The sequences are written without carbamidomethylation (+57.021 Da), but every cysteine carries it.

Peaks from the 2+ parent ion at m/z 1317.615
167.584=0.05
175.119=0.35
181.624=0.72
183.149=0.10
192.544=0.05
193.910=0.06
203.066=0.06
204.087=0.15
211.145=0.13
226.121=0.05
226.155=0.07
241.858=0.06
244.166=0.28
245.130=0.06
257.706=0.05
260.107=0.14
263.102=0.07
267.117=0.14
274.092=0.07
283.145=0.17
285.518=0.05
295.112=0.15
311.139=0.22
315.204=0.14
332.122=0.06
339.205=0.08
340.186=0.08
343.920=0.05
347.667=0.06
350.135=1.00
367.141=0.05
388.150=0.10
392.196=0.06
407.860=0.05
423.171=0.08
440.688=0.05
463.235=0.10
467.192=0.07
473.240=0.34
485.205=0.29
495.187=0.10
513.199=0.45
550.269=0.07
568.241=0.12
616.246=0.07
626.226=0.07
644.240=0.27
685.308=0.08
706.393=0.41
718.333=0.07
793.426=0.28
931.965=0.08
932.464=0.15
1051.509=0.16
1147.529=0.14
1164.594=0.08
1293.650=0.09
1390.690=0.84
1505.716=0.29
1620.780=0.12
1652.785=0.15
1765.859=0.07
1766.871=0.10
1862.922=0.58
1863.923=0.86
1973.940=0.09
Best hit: SDFYMQPLFDPELEESPFFAPK 99%
Mods: none | Formula: C125H172N24O37S | Calculated monoisotopic mass: 2633.2036 Da | Explained intensity: 77% | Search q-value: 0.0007 | Termini: one end was not made by the enzyme | Order taken from the database: S1-D2, P11-E12, P17-F19, P21-K22
What each peak is: 183.149 -> internal PL-CO | 203.066 -> b2+ | 211.145 -> internal PL | 226.121 -> internal QP | 226.155 -> y2-H2O+ | 244.166 -> y2+ | 245.130 -> internal PF | 260.107 -> internal MQ | 263.102 -> internal DF | 267.117 -> internal YM-CO | 283.145 -> internal FY-CO | 295.112 -> internal YM | 311.139 -> internal FY | 315.204 -> y3+ | 332.122 -> b3-H2O+ | 339.205 -> internal QPL | 340.186 -> internal PEL | 350.135 -> b3+ | 392.196 -> internal PFF | 423.171 -> internal YMQ | 463.235 -> internal PFFA | 473.240 -> internal PLFD | 485.205 -> a4+ | 495.187 -> b4-H2O+ | 513.199 -> b4+ | 616.246 -> a5+ | 626.226 -> b5-H2O+ | 644.240 -> b5+ | 685.308 -> internal PELEES | 706.393 -> y6+ | 793.426 -> y7+ | 931.965 -> y16++ | 932.464 -> y16++ 13C | 1051.509 -> y9+ | 1164.594 -> y10+ | 1390.690 -> y12+ | 1505.716 -> y13+ | 1652.785 -> y14+ | 1765.859 -> y15+ | 1766.871 -> y15+ 13C | 1862.922 -> y16+ | 1863.923 -> y16+ 13C | 1973.940 -> y17-NH3+

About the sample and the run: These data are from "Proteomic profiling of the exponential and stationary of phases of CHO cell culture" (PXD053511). The sample derives from Cricetulus griseus. Conditions of this sample: strain: CHO-K1GS (non-antibody producing); material: cell pellet; medium: CD FortiCHO with 4 mM L-glutamine; treatment: cycloheximide before harvest; dose: 100 µg/ml for 5 min; time: 96 h (exponential phase). The sample was digested using trypsin. Acquisition: HCD on Orbitrap Eclipse.